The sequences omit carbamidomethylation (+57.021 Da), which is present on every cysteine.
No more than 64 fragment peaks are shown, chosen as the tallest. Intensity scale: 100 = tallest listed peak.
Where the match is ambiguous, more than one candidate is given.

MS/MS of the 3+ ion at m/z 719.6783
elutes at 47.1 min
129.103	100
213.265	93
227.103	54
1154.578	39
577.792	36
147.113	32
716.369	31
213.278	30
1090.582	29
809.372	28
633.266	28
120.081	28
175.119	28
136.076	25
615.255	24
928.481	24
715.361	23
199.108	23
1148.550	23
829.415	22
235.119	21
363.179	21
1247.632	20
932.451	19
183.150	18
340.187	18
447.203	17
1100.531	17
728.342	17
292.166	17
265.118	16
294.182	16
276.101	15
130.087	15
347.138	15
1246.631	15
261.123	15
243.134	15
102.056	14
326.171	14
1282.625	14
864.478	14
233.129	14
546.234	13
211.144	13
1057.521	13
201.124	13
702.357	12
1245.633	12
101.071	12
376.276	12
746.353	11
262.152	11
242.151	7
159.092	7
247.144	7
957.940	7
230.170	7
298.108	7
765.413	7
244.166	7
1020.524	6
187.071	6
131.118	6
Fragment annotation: 147.113: y1 +K; 294.182: y2 +F; 829.415: y7; 928.481: y8 +V; 1057.521: y9 +E; 1154.578: y10 +P; 577.792: y10 2+; 1282.625: y12 +GA; 276.101: b2 +M(+15.99)Q; 347.138: b3 +A; 546.234: b5 +QA; 633.266: b6 +S; 746.353: b7 +I; 129.103: y1-H2O; 130.087: y1-NH3; 765.413: y7-CH4SO; 864.478: y8-CH4SO; 1090.582: y10-CH4SO; 615.255: b6-H2O; 728.342: b7-H2O; 326.171: int PEV; 101.071: immonium Q; 102.056: immonium E; 120.081: immonium F
Peptide call: M(+15.99)QAQASIEGAPEVTM(+15.99)SSLFK
Confidence: confident
Alternative assignments: n/a
Precursor error: +0.1 ppm; Explained intensity: 43%; Backbone bonds with an ion: 12 of 19; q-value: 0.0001; From protein: Mitochondrial adenyl nucleotide antiporter SLC25A25 (SLC25A25, Q6KCM7); Position in protein: 405-424; Protein's organism: Homo sapiens; Residues whose order the peaks leave open: M1-Q2, Q4-A5, G9-A10, T14-L18

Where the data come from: Monoclonal antibodies were used to immunoprecipitate their target proteins from cell culture extracts, maize or zebrafish tissue lysates. The specific bands, identified by comparison with a negative antibody control on SDS-PAGE and Western blot, were excised and analysed by LC-MS/MS to identify the antigen. Sample details: material: SDS-PAGE gel band of immunoprecipitate; treatment: immunoprecipitation with monoclonal antibody; extract: antibody pull-down, in-gel digest. For digestion, trypsin was used. The method of fragmentation was HCD.